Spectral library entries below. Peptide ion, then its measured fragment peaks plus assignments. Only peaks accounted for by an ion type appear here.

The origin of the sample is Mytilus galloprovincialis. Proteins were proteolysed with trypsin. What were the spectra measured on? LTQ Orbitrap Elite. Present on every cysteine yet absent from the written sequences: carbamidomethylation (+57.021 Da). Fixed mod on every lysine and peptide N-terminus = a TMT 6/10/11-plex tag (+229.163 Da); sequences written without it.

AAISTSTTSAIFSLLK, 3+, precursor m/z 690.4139
120.080 22 imm F
230.170 54 cleaved tag
235.107 11 internal-FS
301.207 9 b1
344.251 7 a2
372.243 34 b2
376.275 72 y1
485.328 62 b3
489.359 100 y2
554.350 31 y8(2+)
572.359 61 b4
602.440 27 y3
645.409 13 a5
655.395 32 y10(2+)
673.407 60 b5
742.425 31 b6-18
760.436 32 b6
836.537 40 y5
843.473 19 b7-18
1031.547 21 b9-18
1049.562 25 b9
1102.592 17 b10-18
1120.591 14 b10
ID confidence: 99%

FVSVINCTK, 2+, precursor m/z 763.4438
120.081 5 imm F
230.170 100 cleaved tag
349.243 19 a1
376.276 14 y1
377.239 30 b1
448.312 8 a2
476.308 12 b2
477.324 9 y2
535.346 5 a3
545.329 4 b3-18
563.339 36 b3
634.412 12 a4
637.353 9 y3
644.398 6 b4-18
662.407 18 b4
751.393 14 y4
775.490 9 b5
864.479 9 y5
1050.577 6 y7
ID confidence: 99%